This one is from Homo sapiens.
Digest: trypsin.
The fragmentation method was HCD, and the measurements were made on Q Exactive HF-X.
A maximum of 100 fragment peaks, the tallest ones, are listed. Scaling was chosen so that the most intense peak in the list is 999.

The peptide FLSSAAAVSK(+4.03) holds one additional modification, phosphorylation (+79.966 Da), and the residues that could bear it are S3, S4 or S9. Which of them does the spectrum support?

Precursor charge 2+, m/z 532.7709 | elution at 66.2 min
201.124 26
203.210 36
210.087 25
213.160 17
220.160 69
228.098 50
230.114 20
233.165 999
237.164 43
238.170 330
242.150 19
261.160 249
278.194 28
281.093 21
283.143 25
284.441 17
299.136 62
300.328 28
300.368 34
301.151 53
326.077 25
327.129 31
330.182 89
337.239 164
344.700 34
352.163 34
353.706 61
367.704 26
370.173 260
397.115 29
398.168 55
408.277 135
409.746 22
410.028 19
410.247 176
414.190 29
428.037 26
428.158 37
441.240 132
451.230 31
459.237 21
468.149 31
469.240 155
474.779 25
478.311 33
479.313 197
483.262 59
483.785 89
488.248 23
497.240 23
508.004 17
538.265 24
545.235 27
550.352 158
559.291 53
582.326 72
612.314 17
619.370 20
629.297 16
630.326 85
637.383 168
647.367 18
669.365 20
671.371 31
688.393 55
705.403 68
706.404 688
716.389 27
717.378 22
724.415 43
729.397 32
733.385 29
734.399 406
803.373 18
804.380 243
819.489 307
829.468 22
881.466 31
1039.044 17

The residue carrying it is S3: FLS(+79.97)SAAAVSK(+4.03). Putting the modification on S3 matches b3 at 428.158 and y7 at 637.383; putting it on S4 does not. When tested against y2 at 238.170, y5 at 479.313 and y7 at 637.383, the placement at S3 holds and the placement at S9 does not.

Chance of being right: 99%
Assigned peaks: y2 = 238.170; y3 = 337.239; y4 = 408.277; y5 = 479.313; y6 = 550.352; y7 = 637.383; y8 = 804.380; y9++ = 459.237; b2 = 261.160; b3 = 428.158; y2-H2O = 220.160; y7-H2O = 619.370; y8-H3PO4 = 706.404; y8-H3PO4++ = 353.706; y9-H3PO4 = 819.489; y9-H3PO4++ = 410.247; b3-H3PO4 = 330.182; b5-H3PO4 = 488.248; b6-H3PO4 = 559.291; b7-H3PO4 = 630.326; b8-H3PO4 = 729.397; a2 = 233.165; precursor-H3PO4++ = 483.785; int. SAA = 230.114; int. AAV = 242.150; int. SAAA = 301.151; int. S(+79.97)SA = 326.077; int. S(+79.97)SAA = 397.115